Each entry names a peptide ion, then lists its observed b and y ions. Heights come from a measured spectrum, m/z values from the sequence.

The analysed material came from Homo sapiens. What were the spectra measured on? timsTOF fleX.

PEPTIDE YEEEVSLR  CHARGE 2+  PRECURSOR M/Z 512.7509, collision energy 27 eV
  732.39 10000 <y6>
  861.43 4436 <y7>
  422.16 2433 <b3>
  603.35 2343 <y5>
  293.11 2319 <b2>
  551.20 2072 <b4>
  375.24 1464 <y3>
  474.30 1081 <y4>
  650.27 946 <b5>

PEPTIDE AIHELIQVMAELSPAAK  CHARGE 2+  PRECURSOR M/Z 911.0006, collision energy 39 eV
  564.31 10000 <b5>
  322.19 9028 <b3>
  805.46 6494 <b7>
  386.24 6416 <y4>
  473.27 5522 <y5>
  1016.54 5371 <y10>
  586.36 5073 <y6>
  1144.60 4626 <y11>
  786.44 4478 <y8>
  1106.60 4478 <b10>
  917.48 4180 <y9>
  904.53 3955 <b8>
  451.23 3879 <b4>
  677.40 3806 <b6>
  1435.76 3806 <b13>
  715.40 3433 <y7>
  1035.57 3433 <b9>
  1257.69 2090 <y12>
  1348.73 1940 <b12>
  1370.77 1865 <y13>

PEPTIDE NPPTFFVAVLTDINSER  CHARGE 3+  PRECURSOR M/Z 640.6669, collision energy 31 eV
  834.40 10000 <y7>
  973.51 8984 <b9>
  874.45 7607 <b8>
  557.27 6958 <b5>
  803.41 5942 <b7>
  505.24 4639 <y4>
  1046.55 4348 <y9>
  1117.58 4204 <y10>
  391.19 3840 <y3>
  733.35 3840 <y6>
  704.34 3623 <b6>
  947.48 3333 <y8>
  417.70 2971 <y7++>
  1216.65 2391 <y11>
  618.32 1232 <y5>

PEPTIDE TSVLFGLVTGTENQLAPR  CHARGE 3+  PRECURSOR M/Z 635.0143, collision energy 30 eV
  548.31 10000 <b5>
  605.33 9263 <b6>
  698.39 9160 <y6>
  985.51 9160 <y9>
  718.41 8945 <b7>
  288.16 8735 <b3>
  401.24 8525 <b4>
  343.21 7368 <y3>
  678.37 7158 <y13++>
  456.29 6528 <y4>
  1298.71 6001 <y12>
  817.48 5581 <b8>
  584.35 4526 <y5>
  1086.55 3052 <y10>
  928.48 2316 <y8>
  827.44 1263 <y7>

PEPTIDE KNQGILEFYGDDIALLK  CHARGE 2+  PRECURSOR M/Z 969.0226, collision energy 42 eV
  654.39 10000 <b6>
  373.28 5200 <y3>
  444.32 3665 <y4>
  844.48 3416 <y8>
  1007.54 3218 <y9>
  1154.61 3069 <y10>
  1380.64 2871 <b12>
  541.31 2573 <b5>
  672.43 2476 <y6>
  371.20 1931 <b3>
  930.50 1881 <b8>
  428.23 1436 <b4>
  1283.65 1188 <y11>
  557.40 842 <y5>

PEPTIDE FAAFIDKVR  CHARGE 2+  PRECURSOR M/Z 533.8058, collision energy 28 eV
  777.46 10000 <y6>
  848.50 6831 <y7>
  630.39 5073 <y5>
  517.31 4487 <y4>
  219.11 3755 <b2>
  402.28 3416 <y3>
  892.49 2585 <b8>
  793.42 2488 <b7>
  665.33 2146 <b6>
  919.54 1464 <y8>

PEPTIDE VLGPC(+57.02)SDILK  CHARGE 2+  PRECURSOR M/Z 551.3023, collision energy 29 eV
  889.44 10000 <y8>
  735.37 6011 <y6>
  832.42 5635 <y7>
  373.28 5317 <y3>
  575.34 4873 <y5>
  260.20 4241 <y2>
  1002.53 3608 <y9>
  955.49 2468 <b9>
  488.31 2025 <y4>

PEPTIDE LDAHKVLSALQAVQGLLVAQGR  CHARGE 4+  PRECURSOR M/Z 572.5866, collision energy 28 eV
  643.39 10000 <y6>
  673.89 8857 <b13++>
  431.24 8794 <y4>
  468.27 8613 <b9++>
  624.36 8252 <b12++>
  360.20 7471 <y3>
  813.49 6807 <y8>
  530.30 5361 <y5>
  766.43 5239 <b15++>
  588.84 4939 <b11++>
  737.92 4819 <b14++>
  777.46 4758 <b7>
  941.55 4700 <y9>
  524.81 4639 <b10++>
  1048.61 4519 <b10>
  822.98 4397 <b16++>
  935.53 3132 <b9>
  1247.71 3013 <b12>
  879.52 2832 <b17++>
  756.47 2410 <y7>

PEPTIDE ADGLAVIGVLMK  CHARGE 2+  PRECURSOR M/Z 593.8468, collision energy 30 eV
  830.52 10000 <y8>
  527.28 8027 <b6>
  660.41 6948 <y6>
  547.33 6797 <y5>
  759.48 6602 <y7>
  357.18 4878 <b4>
  697.39 4482 <b8>
  278.15 4385 <y2>
  391.24 4385 <y3>
  490.31 3989 <y4>
  796.46 3843 <b9>
  640.37 3447 <b7>
  943.60 3054 <y9>
  428.21 3005 <b5>
  909.54 2759 <b10>
  244.09 2512 <b3>
  1115.65 2413 <y11>
  1040.58 2217 <b11>
  1000.62 1823 <y10>

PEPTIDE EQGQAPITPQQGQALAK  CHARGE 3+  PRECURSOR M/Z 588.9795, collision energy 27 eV
  611.28 10000 <b6>
  626.36 9150 <y12++>
  940.52 8936 <y9>
  331.23 7021 <y3>
  470.76 6523 <y9++>
  724.36 6523 <b7>
  754.41 6455 <y15++>
  587.35 6240 <y6>
  521.29 5391 <y10++>
  514.23 5176 <b5>
  825.41 4680 <b8>
  715.41 4539 <y7>
  661.88 4326 <y13++>
  258.11 4043 <b2>
  530.33 4043 <y5>
  843.47 3760 <y8>
  1041.57 3760 <y10>
  402.27 2198 <y4>
  1178.58 1844 <b11>

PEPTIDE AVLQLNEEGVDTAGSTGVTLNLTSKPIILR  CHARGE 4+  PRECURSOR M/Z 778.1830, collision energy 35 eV
  885.53 10000 <y17++>
  813.50 5493 <y15++>
  734.47 4058 <y13++>
  525.34 3765 <b5>
  762.98 3550 <y14++>
  1029.08 2839 <y20++>
  1053.56 2300 <b10>
  857.02 2191 <y16++>
  954.49 2114 <b9>
  684.93 2098 <y12++>
  921.05 2098 <y18++>
  412.26 2084 <b4>
  768.43 1945 <b7>
  634.41 1543 <y11++>
  1154.73 1497 <y10>
  1168.58 1466 <b11>
  577.87 1450 <y10++>
  611.42 1266 <y5>
  971.57 1111 <y19++>
  826.55 1034 <y7>
  927.60 1003 <y8>
  897.47 988 <b8>
  1078.62 849 <y21++>
  1040.68 771 <y9>
  1267.81 756 <y11>
  1340.67 695 <b13>
  739.52 417 <y6>
  1269.63 370 <b12>
  639.38 231 <b6>

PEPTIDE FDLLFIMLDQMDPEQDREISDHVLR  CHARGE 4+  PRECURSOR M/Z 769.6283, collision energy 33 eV
  524.33 10000 <y4>
  376.19 8296 <b3>
  854.92 5669 <y14++>
  797.40 5024 <y13++>
  880.46 4331 <b7>
  1124.62 4102 <y9>
  1164.04 3916 <y19++>
  1041.98 3826 <y17++>
  726.39 3779 <y6>
  263.10 3503 <b2>
  489.27 3179 <b4>
  749.42 2949 <b6>
  1098.52 2949 <y18++>
  636.34 2673 <b5>
  993.55 2305 <b8>
  920.44 2120 <y15++>
  620.33 1843 <y10++>
  1236.63 1106 <b10>
  984.47 553 <y16++>